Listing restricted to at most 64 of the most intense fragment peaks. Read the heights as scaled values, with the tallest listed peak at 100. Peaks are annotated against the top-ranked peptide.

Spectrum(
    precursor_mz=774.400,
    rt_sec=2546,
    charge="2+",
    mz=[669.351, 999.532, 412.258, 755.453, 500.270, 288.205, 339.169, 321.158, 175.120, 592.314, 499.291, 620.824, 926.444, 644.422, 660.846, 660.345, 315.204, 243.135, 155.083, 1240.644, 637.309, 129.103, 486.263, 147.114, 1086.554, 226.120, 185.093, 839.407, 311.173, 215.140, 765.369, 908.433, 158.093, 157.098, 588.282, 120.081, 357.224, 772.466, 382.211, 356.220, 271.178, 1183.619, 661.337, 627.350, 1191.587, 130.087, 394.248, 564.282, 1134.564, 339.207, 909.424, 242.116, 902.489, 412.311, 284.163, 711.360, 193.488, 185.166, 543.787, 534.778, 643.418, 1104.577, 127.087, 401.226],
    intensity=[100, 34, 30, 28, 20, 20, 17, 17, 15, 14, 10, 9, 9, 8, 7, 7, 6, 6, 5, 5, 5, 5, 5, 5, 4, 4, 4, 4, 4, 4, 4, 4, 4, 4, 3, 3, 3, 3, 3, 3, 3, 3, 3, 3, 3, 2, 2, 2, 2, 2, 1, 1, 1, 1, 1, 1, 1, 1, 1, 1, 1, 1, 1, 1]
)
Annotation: y13(2+) at 669.351, y9 at 999.532, y4 at 412.258, y9(2+) at 500.270, internal PGPS at 339.169, y11(2+) at 592.314, y5 at 499.291, y12(2+) at 620.824, y13-H2O(2+) 13C at 660.846, y13-H2O(2+) at 660.345, y3 at 315.204, internal PG at 155.083, y12 at 1240.644, y1-H2O at 129.103, y1 at 147.114, internal PQ at 226.120, internal PS at 185.093, internal PS-CO at 157.098, internal PQFQS at 588.282, immonium F at 120.081, y11 at 1183.619, y6 at 627.350, y1-NH3 at 130.087, y4-H2O at 394.248, internal PGPSPQ at 564.282, internal GPS at 242.116, y10(2+) at 543.787, y10-H2O(2+) at 534.778, internal PG-CO at 127.087
Top hit: [-17.0265]-QVPGPSPQFQSPPAK
Certainty: 99%
Mods: cyclisation to pyroglutamate on the N-terminus
Chemical formula: C71H106N18O21
Calculated monoisotopic mass: 1546.7780 Da
Bonds covered: 10 of 14
Source protein: Breast cancer anti-estrogen resistance protein 1 (BCAR1, P56945)
Taxon: Homo sapiens
Residues the ladder does not order: Q1-V2, P7-F9, P13-A14

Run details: The specimen is from Homo sapiens. MS/MS fragmentation: HCD.